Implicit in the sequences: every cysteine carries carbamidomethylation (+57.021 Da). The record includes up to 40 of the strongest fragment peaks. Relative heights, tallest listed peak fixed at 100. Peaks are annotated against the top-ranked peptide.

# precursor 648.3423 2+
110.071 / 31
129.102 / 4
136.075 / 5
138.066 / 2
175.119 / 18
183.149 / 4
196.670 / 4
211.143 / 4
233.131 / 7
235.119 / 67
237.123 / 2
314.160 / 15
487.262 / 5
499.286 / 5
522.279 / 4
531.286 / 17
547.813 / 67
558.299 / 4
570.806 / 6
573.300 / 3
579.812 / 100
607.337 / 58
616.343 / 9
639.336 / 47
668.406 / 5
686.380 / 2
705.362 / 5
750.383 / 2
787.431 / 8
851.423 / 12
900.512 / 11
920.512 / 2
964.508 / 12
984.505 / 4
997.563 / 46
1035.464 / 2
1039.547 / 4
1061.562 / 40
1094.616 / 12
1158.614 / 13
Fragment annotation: 175.119 = y1 +R, 750.383 = y6, 851.423 = y7 +T, 964.508 = y8 +L, 1061.562 = y9 +P, 531.286 = y9^2, 1158.614 = y10 +P, 579.812 = y10^2, 235.119 = b2 +HP, 573.300 = y5-CH4SO, 686.380 = y6-CH4SO, 787.431 = y7-CH4SO, 900.512 = y8-CH4SO, 997.563 = y9-CH4SO, 499.286 = y9-CH4SO^2, 522.279 = y9-H2O^2, 1094.616 = y10-CH4SO, 547.813 = y10-CH4SO^2, 570.806 = y10-H2O^2, 314.160 = b3-H2O, 616.343 = precursor-CH4SO^2, 639.336 = precursor-H2O^2, 183.149 = int. PL-CO, 211.143 = int. PL, 110.071 = immonium H
Putative peptide: HPPLTLM[Oxidation]TVDR [99%]
Elemental formula: C56H94N16O17S; Error: -0.2 ppm; Backbone bonds with an ion: 6 of 10; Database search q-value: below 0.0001; Organism: Sordaria macrospora; Measured neutral mass: 1294.670 Da; Residues the ladder does not order: L6-D10

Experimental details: The sample derives from Sordaria macrospora. Sample conditions: strain: R19027 (wild type); genotype: wild type; genome: PRJNA391581; material: mycelium; time: 7 days; medium: BMM liquid medium; method: trypsin digestion, pH 8. Enzymatic digestion was performed using trypsin.